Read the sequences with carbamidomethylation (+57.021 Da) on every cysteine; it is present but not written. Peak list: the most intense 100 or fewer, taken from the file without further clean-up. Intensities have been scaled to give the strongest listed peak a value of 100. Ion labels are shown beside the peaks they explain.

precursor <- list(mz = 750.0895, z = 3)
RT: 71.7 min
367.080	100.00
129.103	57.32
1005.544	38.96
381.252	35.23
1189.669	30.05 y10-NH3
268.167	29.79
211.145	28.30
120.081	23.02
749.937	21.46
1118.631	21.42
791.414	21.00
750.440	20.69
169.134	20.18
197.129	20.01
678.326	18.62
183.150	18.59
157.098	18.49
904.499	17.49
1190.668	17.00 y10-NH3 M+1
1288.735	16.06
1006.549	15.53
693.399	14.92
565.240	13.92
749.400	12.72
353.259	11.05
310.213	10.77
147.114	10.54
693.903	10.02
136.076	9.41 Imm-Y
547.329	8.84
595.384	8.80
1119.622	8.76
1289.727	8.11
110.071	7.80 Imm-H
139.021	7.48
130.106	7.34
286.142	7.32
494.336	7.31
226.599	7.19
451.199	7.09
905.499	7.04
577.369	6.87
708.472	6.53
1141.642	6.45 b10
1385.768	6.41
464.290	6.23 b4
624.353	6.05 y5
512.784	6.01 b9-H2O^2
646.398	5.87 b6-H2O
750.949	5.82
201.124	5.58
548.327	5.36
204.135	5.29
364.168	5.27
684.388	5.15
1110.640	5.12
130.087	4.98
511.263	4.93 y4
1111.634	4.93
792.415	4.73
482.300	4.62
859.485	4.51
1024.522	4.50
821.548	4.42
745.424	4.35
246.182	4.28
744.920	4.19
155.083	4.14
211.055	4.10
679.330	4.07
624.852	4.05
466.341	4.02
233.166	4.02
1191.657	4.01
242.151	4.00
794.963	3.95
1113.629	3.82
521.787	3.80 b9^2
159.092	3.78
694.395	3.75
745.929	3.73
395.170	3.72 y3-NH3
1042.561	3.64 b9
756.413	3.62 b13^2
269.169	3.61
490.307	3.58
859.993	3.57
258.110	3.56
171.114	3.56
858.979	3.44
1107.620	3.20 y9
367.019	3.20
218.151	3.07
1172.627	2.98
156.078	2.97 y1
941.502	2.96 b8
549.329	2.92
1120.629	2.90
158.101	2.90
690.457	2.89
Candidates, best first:
- RPIPSIYNTVLQELIVQQH	0.90
Molecular formula: C102H166N28O29
Monoisotopic mass: 2247.2376 Da
Bonds covered: 8 of 18
From protein: Protein THYLAKOID FORMATION 1, chloroplastic (THF1, Q9SKT0)
Location: 80-98
Organism: Arabidopsis thaliana
Neutral mass: 2247.247 Da
Peptide ends: one end was not made by the enzyme
Stretches of unproven order: R1-P4, S5-N8, L11-E13, V16-Q18

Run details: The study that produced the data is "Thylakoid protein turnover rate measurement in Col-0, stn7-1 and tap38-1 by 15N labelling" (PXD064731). Sample from Arabidopsis thaliana. Sample conditions: strain: Col-0; genotype: wild type; treatment: 15N metabolic labelling. Proteolysis was carried out with trypsin. Setup: Orbitrap Exploris 240, HCD.